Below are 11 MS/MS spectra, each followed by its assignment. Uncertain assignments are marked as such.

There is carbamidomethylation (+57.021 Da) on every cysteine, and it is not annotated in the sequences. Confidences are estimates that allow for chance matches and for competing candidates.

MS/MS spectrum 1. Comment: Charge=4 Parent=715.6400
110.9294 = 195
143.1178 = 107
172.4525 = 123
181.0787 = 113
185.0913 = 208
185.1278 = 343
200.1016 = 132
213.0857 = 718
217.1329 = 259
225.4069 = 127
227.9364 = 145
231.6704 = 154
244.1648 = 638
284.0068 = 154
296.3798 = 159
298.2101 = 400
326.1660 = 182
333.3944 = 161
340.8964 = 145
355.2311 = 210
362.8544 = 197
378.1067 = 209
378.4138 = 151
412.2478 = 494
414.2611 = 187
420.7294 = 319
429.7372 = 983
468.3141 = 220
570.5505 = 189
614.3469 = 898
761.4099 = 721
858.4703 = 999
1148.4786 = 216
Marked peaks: 244.1648 (y2 +PK) | 412.2478 (y4 +PA) | 614.3469 (y6 +TT) | 761.4099 (y7 +F) | 858.4703 (y8 +P) | 429.7372 (y8 2+) | 185.1278 (b2 +LA) | 298.2101 (b3 +L) | 468.3141 (b5 +LG) | 420.7294 (y8-H2O 2+) | 185.0913 (internal PS) | 200.1016 (internal AQ) | 213.0857 (internal PD) | 355.2311 (internal ALLG)
Sequences that fit:
#1 LALLGLAQPSEKPSSPSPDLPFTTPAPK: 90%
Intensity explained: 70%
Backbone bonds with an ion: 8 of 27
From protein: Cyanocobalamin reductase / alkylcobalamin dealkylase (MMACHC, Q9Y4U1)
Residues whose order the peaks leave open: L1-A2, L4-G5, L6-L20, P25-A26, P27-K28

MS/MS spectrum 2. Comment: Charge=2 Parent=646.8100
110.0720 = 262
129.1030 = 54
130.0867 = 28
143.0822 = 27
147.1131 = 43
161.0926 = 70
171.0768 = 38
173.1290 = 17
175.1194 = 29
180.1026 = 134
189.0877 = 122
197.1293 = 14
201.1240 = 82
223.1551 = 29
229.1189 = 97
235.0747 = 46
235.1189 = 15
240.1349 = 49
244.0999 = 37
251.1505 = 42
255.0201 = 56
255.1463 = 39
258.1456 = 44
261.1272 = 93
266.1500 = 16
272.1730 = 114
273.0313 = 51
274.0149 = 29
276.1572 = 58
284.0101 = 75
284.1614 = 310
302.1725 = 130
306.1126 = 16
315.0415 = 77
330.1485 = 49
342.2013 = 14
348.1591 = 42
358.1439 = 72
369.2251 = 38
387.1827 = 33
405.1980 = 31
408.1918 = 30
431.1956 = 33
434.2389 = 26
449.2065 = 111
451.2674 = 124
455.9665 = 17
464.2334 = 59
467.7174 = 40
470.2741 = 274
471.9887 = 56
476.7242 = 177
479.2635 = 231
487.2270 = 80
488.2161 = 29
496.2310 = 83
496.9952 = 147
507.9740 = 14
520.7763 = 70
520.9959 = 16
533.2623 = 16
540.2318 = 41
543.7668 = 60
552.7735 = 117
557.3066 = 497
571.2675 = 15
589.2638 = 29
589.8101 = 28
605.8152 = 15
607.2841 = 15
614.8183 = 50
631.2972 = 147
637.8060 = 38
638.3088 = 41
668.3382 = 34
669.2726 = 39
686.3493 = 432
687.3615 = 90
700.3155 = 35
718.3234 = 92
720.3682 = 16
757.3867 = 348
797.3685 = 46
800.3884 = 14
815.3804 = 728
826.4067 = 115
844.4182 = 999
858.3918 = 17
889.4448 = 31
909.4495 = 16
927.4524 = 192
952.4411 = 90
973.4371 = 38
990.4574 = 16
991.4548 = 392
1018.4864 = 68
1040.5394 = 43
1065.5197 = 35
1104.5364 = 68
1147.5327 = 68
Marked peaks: 175.1194 (y1 +R) | 272.1730 (y2 +P) | 470.2741 (y4 +PT) | 557.3066 (y5 +S) | 686.3493 (y6 +E) | 757.3867 (y7 +A) | 844.4182 (y8 +S) | 991.4548 (y9 +M(ox)) | 496.2310 (y9 2+) | 1104.5364 (y10 +L) | 552.7735 (y10 2+) | 189.0877 (b2 +TS) | 302.1725 (b3 +L) | 449.2065 (b4 +M(ox)) | 607.2841 (b6 +SA) | 255.1463 (y2-NH3) | 668.3382 (y6-H2O) | 826.4067 (y8-H2O) | 927.4524 (y9-CH4SO) | 973.4371 (y9-H2O) | 464.2334 (y9-CH4SO 2+) | 487.2270 (y9-H2O 2+) | 1040.5394 (y10-CH4SO) | 520.7763 (y10-CH4SO 2+) | 543.7668 (y10-H2O 2+) | 171.0768 (b2-H2O) | 284.1614 (b3-H2O) | 431.1956 (b4-H2O) | 589.2638 (b6-H2O) | 161.0926 (a2) | 614.8183 (precursor-CH4SO 2+) | 637.8060 (precursor-H2O 2+) | 173.1290 (internal SL-CO) | 201.1240 (internal SL) | 235.0747 (internal M(ox)S) | 261.1272 (internal LM(ox)) | 306.1126 (internal M(ox)SA) | 330.1485 (internal SLM(ox)-H2O) | 348.1591 (internal SLM(ox)) | 638.3088 (precursor-H2O 2+ M+1)
Sequences that fit:
#1 TSLM(ox)SAESPTPR: 90%
Intensity explained: 58%
Backbone bonds with an ion: 9 of 11
From protein: Presenilin-2 (PSEN2, P49810)
Residues whose order the peaks leave open: T1-S2, P9-T10

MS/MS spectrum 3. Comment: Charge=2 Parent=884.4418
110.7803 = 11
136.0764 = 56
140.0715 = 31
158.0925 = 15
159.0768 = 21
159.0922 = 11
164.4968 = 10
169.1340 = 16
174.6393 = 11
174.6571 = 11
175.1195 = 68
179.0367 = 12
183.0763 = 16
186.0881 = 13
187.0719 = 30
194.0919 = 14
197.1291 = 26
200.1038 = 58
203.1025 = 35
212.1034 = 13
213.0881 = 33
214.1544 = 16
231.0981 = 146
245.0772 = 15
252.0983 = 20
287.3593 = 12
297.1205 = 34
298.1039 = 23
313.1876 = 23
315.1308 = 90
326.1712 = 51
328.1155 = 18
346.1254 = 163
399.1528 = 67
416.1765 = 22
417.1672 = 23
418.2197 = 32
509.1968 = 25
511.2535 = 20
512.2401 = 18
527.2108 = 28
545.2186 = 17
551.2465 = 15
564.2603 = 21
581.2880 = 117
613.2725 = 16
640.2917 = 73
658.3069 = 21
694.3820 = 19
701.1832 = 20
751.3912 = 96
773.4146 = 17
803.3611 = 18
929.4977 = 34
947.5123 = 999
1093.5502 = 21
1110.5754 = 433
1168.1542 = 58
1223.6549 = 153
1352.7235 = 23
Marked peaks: 175.1195 (y1 +R) | 418.2197 (y3 +GW) | 581.2880 (y4 +Y) | 751.3912 (y6 +GI) | 947.5123 (y8 +PV) | 1110.5754 (y9 +Y) | 1223.6549 (y10 +L) | 231.0981 (b2 +TE) | 346.1254 (b3 +N(deam)) | 417.1672 (b4 +A) | 545.2186 (b5 +Q) | 658.3069 (b6 +L) | 158.0925 (y1-NH3) | 564.2603 (y4-NH3) | 1093.5502 (y9-NH3) | 213.0881 (b2-H2O) | 328.1155 (b3-H2O) | 399.1528 (b4-H2O) | 527.2108 (b5-H2O) | 640.2917 (b6-H2O) | 803.3611 (b7-H2O) | 203.1025 (a2) | 159.0768 (internal N(deam)A-CO) | 169.1340 (internal PV-CO) | 187.0719 (internal N(deam)A) | 197.1291 (internal PV) | 200.1038 (internal AQ) | 245.0772 (internal EN(deam)) | 313.1876 (internal AQL) | 315.1308 (internal N(deam)AQ) | 136.0764 (immonium Y) | 159.0922 (immonium W)
Sequences that fit:
#1 TEN(deam)AQLYPVGIYGWR: 98%
Intensity explained: 83%
Backbone bonds with an ion: 10 of 14
From protein: Zeta-sarcoglycan (SGCZ, Q96LD1)
Residues whose order the peaks leave open: T1-E2, P8-V9, G10-I11, G13-W14

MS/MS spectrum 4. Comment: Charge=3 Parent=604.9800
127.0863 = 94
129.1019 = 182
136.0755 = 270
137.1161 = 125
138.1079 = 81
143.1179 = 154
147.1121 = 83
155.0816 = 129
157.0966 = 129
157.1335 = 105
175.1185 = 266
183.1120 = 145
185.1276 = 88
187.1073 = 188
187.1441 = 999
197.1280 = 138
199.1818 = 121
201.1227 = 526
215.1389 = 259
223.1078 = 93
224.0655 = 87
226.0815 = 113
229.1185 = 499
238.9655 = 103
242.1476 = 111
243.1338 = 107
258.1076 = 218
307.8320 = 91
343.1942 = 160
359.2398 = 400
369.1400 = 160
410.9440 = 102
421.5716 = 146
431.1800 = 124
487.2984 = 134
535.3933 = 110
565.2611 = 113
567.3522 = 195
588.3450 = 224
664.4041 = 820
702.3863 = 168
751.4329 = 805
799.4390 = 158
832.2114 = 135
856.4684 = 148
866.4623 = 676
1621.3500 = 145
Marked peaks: 175.1185 (y1 +R) | 359.2398 (y3 +LA) | 487.2984 (y4 +Q) | 588.3450 (y5 +T) | 702.3863 (y6 +N) | 799.4390 (y7 +P) | 856.4684 (y8 +G) | 215.1389 (b2 +TL) | 343.1942 (b3 +Q) | 197.1280 (b2-H2O) | 187.1441 (a2)
Sequences that fit:
#1 TLQEQLENGPNTQLAR as its M+1 isotope: 90%
Intensity explained: 29%
Backbone bonds with an ion: 9 of 15
From protein: Ribosome-binding protein 1 (RRBP1, Q9P2E9)
Residues whose order the peaks leave open: T1-L2, E4-N8, L14-A15

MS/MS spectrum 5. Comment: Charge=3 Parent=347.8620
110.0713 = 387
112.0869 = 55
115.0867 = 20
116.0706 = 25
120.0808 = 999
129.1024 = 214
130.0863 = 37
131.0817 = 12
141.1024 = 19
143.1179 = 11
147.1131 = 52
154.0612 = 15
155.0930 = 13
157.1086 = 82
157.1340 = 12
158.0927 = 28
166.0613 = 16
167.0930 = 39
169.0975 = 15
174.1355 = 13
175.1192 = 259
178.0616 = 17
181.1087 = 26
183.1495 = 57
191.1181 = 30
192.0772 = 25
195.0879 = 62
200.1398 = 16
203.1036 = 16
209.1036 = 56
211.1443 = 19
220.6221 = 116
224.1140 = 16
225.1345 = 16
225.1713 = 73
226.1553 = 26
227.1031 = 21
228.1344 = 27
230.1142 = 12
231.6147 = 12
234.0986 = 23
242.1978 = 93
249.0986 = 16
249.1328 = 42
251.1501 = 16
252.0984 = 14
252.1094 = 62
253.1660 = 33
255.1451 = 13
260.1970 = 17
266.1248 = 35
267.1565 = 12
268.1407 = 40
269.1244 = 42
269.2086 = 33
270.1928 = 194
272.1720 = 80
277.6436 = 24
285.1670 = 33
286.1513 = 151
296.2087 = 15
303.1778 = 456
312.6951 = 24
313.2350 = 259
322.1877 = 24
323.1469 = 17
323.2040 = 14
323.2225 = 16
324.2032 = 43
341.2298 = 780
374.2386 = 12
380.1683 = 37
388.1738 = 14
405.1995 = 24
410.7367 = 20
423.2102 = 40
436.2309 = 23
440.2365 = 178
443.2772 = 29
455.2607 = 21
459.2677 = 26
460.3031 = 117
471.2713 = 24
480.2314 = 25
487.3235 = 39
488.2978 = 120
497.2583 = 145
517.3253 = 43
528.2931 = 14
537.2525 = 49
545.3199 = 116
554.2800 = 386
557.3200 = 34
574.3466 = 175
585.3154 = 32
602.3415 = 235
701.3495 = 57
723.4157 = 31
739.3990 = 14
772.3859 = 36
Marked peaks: 175.1192 (y1 +R) | 303.1778 (y2 +Q) | 440.2365 (y3 +H) | 220.6221 (y3 2+) | 497.2583 (y4 +G) | 249.1328 (y4 2+) | 554.2800 (y5 +G) | 277.6436 (y5 2+) | 701.3495 (y6 +F) | 772.3859 (y7 +A) | 270.1928 (b2 +RI) | 341.2298 (b3 +A) | 488.2978 (b4 +F) | 545.3199 (b5 +G) | 602.3415 (b6 +G) | 739.3990 (b7 +H) | 157.1086 (y1-H2O) | 158.0927 (y1-NH3) | 285.1670 (y2-H2O) | 286.1513 (y2-NH3) | 423.2102 (y3-NH3) | 480.2314 (y4-NH3) | 537.2525 (y5-NH3) | 253.1660 (b2-NH3) | 323.2225 (b3-H2O) | 324.2032 (b3-NH3) | 471.2713 (b4-NH3) | 528.2931 (b5-NH3) | 585.3154 (b6-NH3) | 242.1978 (a2) | 313.2350 (a3) | 460.3031 (a4) | 517.3253 (a5) | 574.3466 (a6) | 167.0930 (internal GH-CO) | 195.0879 (internal GH) | 252.1094 (internal GGH) | 266.1248 (internal HQ) | 323.1469 (internal GHQ) | 380.1683 (internal GGHQ) | 110.0713 (immonium H) | 112.0869 (immonium R-NH3) | 120.0808 (immonium F)
Sequences that fit:
#1 RIAFGGHQR: 99%
Intensity explained: 79%
Backbone bonds with an ion: 7 of 8
From protein: Structural maintenance of chromosomes protein 1A (SMC1A, Q14683)
Residues whose order the peaks leave open: R1-I2

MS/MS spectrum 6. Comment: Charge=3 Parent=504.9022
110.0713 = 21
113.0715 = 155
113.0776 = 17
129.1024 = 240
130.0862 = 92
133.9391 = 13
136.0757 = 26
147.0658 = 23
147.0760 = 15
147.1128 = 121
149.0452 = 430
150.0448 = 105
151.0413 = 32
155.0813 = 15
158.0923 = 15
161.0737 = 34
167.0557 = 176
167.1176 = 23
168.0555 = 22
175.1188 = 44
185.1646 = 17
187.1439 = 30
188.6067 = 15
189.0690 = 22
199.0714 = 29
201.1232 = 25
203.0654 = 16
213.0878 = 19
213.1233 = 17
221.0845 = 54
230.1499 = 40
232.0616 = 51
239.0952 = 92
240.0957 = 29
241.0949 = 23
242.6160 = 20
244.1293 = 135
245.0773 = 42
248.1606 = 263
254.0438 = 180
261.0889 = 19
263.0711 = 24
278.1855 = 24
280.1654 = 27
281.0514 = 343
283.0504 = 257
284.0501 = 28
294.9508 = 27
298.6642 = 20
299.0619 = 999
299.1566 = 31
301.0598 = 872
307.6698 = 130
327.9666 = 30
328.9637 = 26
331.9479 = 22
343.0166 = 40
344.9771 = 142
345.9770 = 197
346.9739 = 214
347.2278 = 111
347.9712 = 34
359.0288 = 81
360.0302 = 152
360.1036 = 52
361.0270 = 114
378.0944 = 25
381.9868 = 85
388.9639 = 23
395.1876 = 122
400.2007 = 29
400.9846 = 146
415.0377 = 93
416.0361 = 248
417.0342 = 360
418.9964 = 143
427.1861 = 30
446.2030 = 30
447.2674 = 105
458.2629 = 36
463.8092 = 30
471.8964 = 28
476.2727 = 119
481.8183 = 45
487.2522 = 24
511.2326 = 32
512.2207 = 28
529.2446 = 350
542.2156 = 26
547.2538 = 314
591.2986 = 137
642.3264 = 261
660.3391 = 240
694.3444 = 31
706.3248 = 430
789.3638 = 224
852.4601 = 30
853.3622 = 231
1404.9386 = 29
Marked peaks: 147.1128 (y1 +K) | 248.1606 (y2 +T) | 347.2278 (y3 +V) | 476.2727 (y4 +E) | 591.2986 (y5 +D) | 706.3248 (y6 +D) | 853.3622 (y7 +M(ox)) | 427.1861 (y7 2+) | 446.2030 (b4) | 547.2538 (b5 +T) | 660.3391 (b6 +I) | 129.1024 (y1-H2O) | 130.0862 (y1-NH3) | 230.1499 (y2-H2O) | 458.2629 (y4-H2O) | 299.1566 (b3-H2O) | 529.2446 (b5-H2O) | 642.3264 (b6-H2O) | 789.3638 (b7-H2O) | 395.1876 (b7-H2O 2+) | 360.1036 (internal DDE) | 378.0944 (internal M(ox)DD)
Sequences that fit:
#1 KGMETIM(ox)DDEVTK: 99%
Intensity explained: 32%
Backbone bonds with an ion: 9 of 12
From protein: Glycerol-3-phosphate acyltransferase 4 (GPAT4, Q86UL3)
Residues whose order the peaks leave open: K1-E4

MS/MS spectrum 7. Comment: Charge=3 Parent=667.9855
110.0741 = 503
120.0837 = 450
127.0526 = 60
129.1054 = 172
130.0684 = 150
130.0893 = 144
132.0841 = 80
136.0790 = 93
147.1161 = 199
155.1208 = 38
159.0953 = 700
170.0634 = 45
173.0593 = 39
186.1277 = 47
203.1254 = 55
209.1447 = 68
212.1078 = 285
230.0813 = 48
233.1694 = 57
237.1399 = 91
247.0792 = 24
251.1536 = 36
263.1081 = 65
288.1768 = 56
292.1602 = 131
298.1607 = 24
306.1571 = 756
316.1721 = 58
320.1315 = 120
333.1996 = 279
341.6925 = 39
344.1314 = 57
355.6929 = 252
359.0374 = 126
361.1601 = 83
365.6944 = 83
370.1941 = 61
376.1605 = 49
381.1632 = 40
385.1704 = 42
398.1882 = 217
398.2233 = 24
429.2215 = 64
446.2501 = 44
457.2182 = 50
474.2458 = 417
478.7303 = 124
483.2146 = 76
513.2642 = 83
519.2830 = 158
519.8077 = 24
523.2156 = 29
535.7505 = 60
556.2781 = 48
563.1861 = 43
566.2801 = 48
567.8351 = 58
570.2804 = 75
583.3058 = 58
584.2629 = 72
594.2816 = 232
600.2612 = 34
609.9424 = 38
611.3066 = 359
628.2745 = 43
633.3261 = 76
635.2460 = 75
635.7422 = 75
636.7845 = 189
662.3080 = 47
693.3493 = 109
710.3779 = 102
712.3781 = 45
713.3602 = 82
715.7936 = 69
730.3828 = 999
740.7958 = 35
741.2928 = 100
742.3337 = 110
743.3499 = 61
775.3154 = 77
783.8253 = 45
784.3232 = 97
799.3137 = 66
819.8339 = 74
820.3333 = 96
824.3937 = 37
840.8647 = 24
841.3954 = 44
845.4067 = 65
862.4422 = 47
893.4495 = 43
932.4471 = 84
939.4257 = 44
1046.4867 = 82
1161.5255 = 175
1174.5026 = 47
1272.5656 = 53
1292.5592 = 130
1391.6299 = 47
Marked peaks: 633.3261 (y4) | 365.6944 (y5 2+ +P) | 845.4067 (y6 +D) | 662.3080 (precursor-NH3 3+)
Sequences that fit:
#1 (carb)-AGEIITVLDDSDPNWWK: 60%
#2 other: 40%

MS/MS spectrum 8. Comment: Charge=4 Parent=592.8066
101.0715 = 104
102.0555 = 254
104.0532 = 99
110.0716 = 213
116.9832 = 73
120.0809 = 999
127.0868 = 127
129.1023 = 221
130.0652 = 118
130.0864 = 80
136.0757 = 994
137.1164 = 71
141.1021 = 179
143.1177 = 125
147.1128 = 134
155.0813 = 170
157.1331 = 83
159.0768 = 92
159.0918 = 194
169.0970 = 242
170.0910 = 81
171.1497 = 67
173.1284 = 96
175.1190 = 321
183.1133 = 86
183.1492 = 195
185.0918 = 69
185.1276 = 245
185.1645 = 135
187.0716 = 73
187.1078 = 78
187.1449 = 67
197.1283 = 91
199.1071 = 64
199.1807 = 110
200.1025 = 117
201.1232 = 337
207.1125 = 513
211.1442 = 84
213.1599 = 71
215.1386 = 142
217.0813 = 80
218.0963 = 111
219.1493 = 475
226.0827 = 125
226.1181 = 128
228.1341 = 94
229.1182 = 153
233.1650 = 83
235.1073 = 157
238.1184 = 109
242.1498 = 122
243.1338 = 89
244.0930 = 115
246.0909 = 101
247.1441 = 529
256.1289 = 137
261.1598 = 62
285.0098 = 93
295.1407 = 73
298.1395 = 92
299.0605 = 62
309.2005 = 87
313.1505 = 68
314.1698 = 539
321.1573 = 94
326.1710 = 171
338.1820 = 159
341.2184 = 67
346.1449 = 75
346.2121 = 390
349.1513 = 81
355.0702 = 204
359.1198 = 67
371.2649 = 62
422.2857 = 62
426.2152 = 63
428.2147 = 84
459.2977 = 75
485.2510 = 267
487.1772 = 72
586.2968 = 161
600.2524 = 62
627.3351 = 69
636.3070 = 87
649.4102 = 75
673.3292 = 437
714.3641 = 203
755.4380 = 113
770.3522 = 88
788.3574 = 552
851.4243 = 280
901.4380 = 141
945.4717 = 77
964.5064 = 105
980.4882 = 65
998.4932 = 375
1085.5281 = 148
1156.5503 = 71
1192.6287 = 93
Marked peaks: 175.1190 (y1 +R) | 338.1820 (y2 +Y) | 485.2510 (y3 +F) | 586.2968 (y4 +T) | 673.3292 (y5 +S) | 788.3574 (y6 +D) | 901.4380 (y7 +L) | 998.4932 (y8 +P) | 1085.5281 (y9 +S) | 1156.5503 (y10 +A) | 247.1441 (b2 +FV) | 346.2121 (b3 +V) | 459.2977 (b4 +I) | 945.4717 (b8) | 321.1573 (y2-NH3) | 770.3522 (y6-H2O) | 980.4882 (y8-H2O) | 219.1493 (a2) | 226.1181 (internal GPA) | 238.1184 (internal PAS-H2O) | 256.1289 (internal PAS) | 313.1505 (internal GPAS) | 326.1710 (internal PLD) | 341.2184 (internal VIQ) | 359.1198 (internal NED) | 487.1772 (internal QNED) | 101.0715 (immonium Q) | 102.0555 (immonium E) | 120.0809 (immonium F) | 136.0757 (immonium Y)
Sequences that fit:
#1 FVVIQNEDLGPASPLDSTFYR: 99%
Intensity explained: 46%
Backbone bonds with an ion: 14 of 20
From protein: Receptor tyrosine-protein kinase erbB-2 (ERBB2, P04626)
Residues whose order the peaks leave open: F1-V2, Q5-D8, L9-P11

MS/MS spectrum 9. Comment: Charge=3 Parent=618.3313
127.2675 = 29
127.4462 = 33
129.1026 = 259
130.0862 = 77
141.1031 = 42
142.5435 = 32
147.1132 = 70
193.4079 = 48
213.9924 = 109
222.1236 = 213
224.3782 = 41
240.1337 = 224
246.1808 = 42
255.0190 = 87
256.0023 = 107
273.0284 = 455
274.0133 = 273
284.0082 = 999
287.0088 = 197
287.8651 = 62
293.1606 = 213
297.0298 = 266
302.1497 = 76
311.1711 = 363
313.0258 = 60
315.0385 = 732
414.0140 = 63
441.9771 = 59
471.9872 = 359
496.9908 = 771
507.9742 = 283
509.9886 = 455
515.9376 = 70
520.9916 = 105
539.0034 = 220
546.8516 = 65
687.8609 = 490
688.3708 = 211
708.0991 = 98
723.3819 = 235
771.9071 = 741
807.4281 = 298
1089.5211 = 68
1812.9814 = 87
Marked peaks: 147.1132 (y1 +K) | 246.1808 (y2 +V) | 687.8609 (y11 2+) | 723.3819 (y12 2+ +A) | 771.9071 (y13 2+ +P) | 807.4281 (y14 2+ +A) | 240.1337 (b2 +(pyro)-QK) | 311.1711 (b3 +A) | 129.1026 (y1-H2O) | 130.0862 (y1-NH3) | 222.1236 (b2-H2O) | 293.1606 (b3-H2O)
Sequences that fit:
#1 (pyro)-QKAPAPELDRFEELVK: 90%
Intensity explained: 33%
Backbone bonds with an ion: 6 of 15
From protein: UPF0193 protein EVG1 (C22orf23, Q9BZE7)
Residues whose order the peaks leave open: Q1-K2, P6-L14

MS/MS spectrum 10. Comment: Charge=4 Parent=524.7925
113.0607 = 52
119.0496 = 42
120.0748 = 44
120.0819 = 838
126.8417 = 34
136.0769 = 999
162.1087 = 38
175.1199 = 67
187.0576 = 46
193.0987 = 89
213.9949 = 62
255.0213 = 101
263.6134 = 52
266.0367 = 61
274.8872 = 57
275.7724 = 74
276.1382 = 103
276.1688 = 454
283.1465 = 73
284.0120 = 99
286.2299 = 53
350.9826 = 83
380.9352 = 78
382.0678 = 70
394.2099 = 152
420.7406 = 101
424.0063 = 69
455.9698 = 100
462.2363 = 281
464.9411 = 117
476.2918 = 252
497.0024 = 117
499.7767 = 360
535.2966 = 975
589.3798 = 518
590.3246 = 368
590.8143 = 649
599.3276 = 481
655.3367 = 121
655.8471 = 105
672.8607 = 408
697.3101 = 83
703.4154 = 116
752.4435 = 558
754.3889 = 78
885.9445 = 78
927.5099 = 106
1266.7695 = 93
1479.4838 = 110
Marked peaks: 175.1199 (y1 +R) | 276.1688 (y2 +T) | 462.2363 (y4 +GE) | 590.3246 (y5 +K) | 703.4154 (y6 +L) | 420.7406 (y7 2+ +H) | 927.5099 (y8 +S) | 499.7767 (y9 2+ +A) | 535.2966 (y10 2+ +A) | 599.3276 (y11 2+ +Q) | 672.8607 (y12 2+ +F) | 754.3889 (y13 2+ +Y) | 476.2918 (b4) | 589.3798 (b5 +I) | 752.4435 (b6 +Y) | 590.8143 (y11-NH3 2+) | 276.1382 (internal FQ) | 120.0819 (immonium F) | 136.0769 (immonium Y)
Sequences that fit:
#1 KAYLIYFQAASHLKGETR: 99%
Intensity explained: 77%
Backbone bonds with an ion: 13 of 17
From protein: Receptor-type tyrosine-protein phosphatase U (PTPRU, Q92729)
Residues whose order the peaks leave open: K1-L4, G15-E16

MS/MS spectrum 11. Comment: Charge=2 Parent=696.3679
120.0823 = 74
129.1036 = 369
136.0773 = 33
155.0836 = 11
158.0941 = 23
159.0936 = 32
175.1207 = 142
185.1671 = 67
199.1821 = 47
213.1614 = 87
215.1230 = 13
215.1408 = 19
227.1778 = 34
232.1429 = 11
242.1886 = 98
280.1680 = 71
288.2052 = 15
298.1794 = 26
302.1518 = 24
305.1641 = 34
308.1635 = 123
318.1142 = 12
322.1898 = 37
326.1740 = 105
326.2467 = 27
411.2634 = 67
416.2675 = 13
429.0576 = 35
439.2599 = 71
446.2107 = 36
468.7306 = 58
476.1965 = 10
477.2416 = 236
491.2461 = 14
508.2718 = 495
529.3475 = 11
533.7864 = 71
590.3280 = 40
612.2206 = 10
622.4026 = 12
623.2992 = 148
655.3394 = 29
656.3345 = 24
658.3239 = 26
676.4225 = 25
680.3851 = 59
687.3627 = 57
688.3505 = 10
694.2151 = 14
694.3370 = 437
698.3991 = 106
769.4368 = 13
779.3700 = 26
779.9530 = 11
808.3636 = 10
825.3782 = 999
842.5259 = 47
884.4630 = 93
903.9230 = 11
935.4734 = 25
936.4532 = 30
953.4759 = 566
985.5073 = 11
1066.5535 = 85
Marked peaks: 175.1207 (y1 +R) | 322.1898 (y2 +F) | 508.2718 (y3 +W) | 623.2992 (y4 +D) | 694.3370 (y5 +A) | 825.3782 (y6 +M) | 953.4759 (y7 +K) | 477.2416 (y7 2+) | 1066.5535 (y8 +L) | 533.7864 (y8 2+) | 158.0941 (y1-NH3) | 305.1641 (y2-NH3) | 491.2461 (y3-NH3) | 935.4734 (y7-H2O) | 936.4532 (y7-NH3) | 468.7306 (y7-NH3 2+) | 687.3627 (precursor-H2O 2+) | 155.0836 (internal PG) | 242.1886 (internal LK) | 318.1142 (internal MAD) | 446.2107 (internal KMAD) | 120.0823 (immonium F) | 159.0936 (immonium W)
Sequences that fit:
#1 (carb)-KPGLKMADWFR: 70%
#2 (carb)-KPLGKMADWFR: 5%
#3 other: 25%

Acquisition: Origin (species): Homo sapiens. The proteins were cleaved with trypsin. Fragmented by HCD.